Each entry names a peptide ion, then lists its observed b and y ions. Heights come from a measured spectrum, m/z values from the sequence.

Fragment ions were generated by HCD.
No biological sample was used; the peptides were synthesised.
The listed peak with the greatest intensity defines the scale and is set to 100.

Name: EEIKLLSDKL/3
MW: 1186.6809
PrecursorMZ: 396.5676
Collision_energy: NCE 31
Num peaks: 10
132.102 19 y1
231.632 5 y4²⁺
259.092 8 b2
260.197 55 y2
375.224 21 y3
408.763 10 y7²⁺
462.256 100 y4
575.340 28 y5
688.424 19 y6
816.519 8 y7

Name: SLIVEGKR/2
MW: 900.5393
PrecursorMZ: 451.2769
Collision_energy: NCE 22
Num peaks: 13
175.119 7 y1
201.123 51 b2
294.677 3 y5²⁺
303.214 1 y2
314.207 28 b3
351.219 72 y6²⁺
360.235 16 y3
407.761 7 y7²⁺
413.276 7 b4
489.278 38 y4
542.318 1 b5
588.346 100 y5
701.430 76 y6

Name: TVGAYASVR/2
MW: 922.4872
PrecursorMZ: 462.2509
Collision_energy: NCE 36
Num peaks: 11
175.119 13 y1
201.123 14 b2
258.145 8 b3
274.187 2 y2
298.164 1 y5²⁺
361.219 5 y3
432.257 10 y4
595.320 15 y5
666.357 6 y6
723.378 100 y7
822.447 2 y8

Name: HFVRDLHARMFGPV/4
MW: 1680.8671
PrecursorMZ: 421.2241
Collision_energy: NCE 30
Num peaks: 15
118.086 4 y1
215.139 8 y2
285.135 5 b2
328.169 4 b5²⁺
378.209 6 b9³⁺
384.711 3 b6²⁺
421.889 7 b10³⁺
453.241 2 b7²⁺
470.912 17 b11³⁺
489.919 100 b12³⁺
566.810 2 b9²⁺
632.330 3 b10²⁺
655.331 4 b5
706.370 2 y6
734.375 3 b12²⁺

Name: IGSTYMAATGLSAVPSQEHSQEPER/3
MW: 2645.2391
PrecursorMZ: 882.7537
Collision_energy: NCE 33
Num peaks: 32
171.113 8 b2
175.119 8 y1
258.145 6 b3
359.193 3 b4
401.214 17 y3
441.707 2 y7²⁺
530.257 6 y4
570.257 2 y9²⁺
613.773 6 y10²⁺
658.315 4 y5
662.300 48 y11²⁺
711.834 7 y12²⁺
724.333 1 b7
745.348 12 y6
747.353 4 y13²⁺
790.869 3 y14²⁺
795.371 3 b8
875.921 4 y16²⁺
882.406 16 y7
953.440 3 b10
961.964 4 y18²⁺
997.482 3 y19²⁺
1011.449 7 y8
1063.003 3 y20²⁺
1066.524 3 b11
1139.508 3 y9
1226.540 7 y10
1323.592 100 y11
1422.661 9 y12
1493.698 7 y13
1580.730 8 y14
1750.835 2 y16

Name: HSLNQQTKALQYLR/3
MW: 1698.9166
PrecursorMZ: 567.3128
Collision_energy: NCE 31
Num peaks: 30
175.119 22 y1
225.098 29 b2
288.203 6 y2
290.646 12 b5²⁺
338.182 6 b3
354.675 3 b6²⁺
405.199 6 b7²⁺
446.274 10 y7²⁺
451.266 18 y3
452.225 14 b4
469.246 6 b8²⁺
496.798 6 y8²⁺
504.765 13 b9²⁺
560.827 2 y9²⁺
561.307 100 b10²⁺
579.325 30 y4
580.284 13 b5
624.857 3 y10²⁺
681.878 13 y11²⁺
692.409 40 y5
706.868 2 b12²⁺
708.342 15 b6
738.420 30 y12²⁺
763.446 69 y6
781.936 62 y13²⁺
809.390 14 b7
891.541 22 y7
937.485 2 b8
992.589 16 y8
1120.647 5 y9